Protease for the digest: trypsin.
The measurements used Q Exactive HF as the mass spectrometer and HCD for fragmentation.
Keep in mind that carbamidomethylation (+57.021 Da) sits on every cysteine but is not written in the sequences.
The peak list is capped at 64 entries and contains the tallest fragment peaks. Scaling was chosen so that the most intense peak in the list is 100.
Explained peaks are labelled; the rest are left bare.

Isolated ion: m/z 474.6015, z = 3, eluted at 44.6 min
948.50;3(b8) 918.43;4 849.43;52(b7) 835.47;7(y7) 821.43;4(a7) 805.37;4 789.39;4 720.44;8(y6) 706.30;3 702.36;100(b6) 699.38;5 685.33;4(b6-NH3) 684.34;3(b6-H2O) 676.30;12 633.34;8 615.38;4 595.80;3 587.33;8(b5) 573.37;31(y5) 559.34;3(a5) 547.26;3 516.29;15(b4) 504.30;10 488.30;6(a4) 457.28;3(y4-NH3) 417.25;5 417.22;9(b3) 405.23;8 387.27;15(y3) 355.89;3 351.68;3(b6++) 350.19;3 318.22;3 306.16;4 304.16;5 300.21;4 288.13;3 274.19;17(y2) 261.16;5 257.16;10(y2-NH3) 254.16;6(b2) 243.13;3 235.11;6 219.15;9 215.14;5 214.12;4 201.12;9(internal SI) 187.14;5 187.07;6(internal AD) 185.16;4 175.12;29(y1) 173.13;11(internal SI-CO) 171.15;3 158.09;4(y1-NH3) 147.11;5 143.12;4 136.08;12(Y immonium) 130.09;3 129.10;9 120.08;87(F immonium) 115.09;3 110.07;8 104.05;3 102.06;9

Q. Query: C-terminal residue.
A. The residue is arginine (R).

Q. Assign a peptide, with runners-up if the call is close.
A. RPYVADFVSIVR
Probability: 99%

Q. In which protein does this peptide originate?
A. HTH-type transcriptional regulator MetR (H16_B1580, Q0K0V7), residues 279 to 290.